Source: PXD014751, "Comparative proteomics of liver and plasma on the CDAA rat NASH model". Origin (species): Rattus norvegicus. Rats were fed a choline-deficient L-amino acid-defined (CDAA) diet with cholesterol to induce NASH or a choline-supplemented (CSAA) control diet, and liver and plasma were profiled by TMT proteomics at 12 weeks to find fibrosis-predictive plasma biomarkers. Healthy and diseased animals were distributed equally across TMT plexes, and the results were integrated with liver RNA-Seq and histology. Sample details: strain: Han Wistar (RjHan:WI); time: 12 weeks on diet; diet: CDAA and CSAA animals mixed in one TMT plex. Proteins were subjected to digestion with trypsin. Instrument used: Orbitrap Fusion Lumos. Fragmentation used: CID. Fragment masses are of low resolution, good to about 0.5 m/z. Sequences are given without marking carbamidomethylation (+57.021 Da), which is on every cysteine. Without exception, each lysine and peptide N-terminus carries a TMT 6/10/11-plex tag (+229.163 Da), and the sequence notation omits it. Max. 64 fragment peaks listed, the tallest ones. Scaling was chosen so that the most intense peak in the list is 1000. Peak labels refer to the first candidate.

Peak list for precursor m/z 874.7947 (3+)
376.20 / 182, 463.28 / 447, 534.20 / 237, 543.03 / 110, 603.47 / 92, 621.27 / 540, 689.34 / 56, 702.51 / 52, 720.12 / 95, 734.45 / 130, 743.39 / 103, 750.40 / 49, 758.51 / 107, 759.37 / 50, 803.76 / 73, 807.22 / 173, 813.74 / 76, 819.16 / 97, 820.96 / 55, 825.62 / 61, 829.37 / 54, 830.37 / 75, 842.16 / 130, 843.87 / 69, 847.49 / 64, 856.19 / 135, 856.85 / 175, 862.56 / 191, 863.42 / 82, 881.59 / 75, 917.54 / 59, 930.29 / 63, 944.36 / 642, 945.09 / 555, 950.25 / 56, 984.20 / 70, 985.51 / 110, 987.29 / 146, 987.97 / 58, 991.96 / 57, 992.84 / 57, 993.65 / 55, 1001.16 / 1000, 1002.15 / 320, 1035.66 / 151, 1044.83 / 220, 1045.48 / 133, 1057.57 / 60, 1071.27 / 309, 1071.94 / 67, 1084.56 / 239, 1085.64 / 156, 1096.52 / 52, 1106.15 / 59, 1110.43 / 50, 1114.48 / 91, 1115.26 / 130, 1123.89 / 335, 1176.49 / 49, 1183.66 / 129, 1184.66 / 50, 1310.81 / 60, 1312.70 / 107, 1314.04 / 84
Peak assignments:
- 1001.16: b16++
- 945.09: b15++
- 621.27: y4+
- 463.28: y2+
- 1123.89: b19++
- 1084.56: b8+
- 534.20: y3+
- 1044.83: b17++
- 862.56: b14-H2O++
- 376.20: y1+
- 807.22: b13++
- 1085.64: b8+ isotope
- 734.45: y5+
- 1115.26: b19-H2O++
- 1183.66: b9+
- 985.51: b7+
- 1312.70: b10+
- 758.51: b5+
- 881.59: y6+
- 1310.81: y10+
- 759.37: b5+ isotope
- 1184.66: b9+ isotope
Leading candidate: LGEDNINVVEGN(deam)EQFISASK
P(correct): 0.50
Close rivals: LGEDNINVVEGNEQFISASK at M+1 (0.40); LGEDNINVVEGNEQ(deam)FISASK (0.05)
Source protein: Serine protease 1 (PRSS1, P00760) | Organism: Bos taurus | Measured neutral mass: 2621.362 Da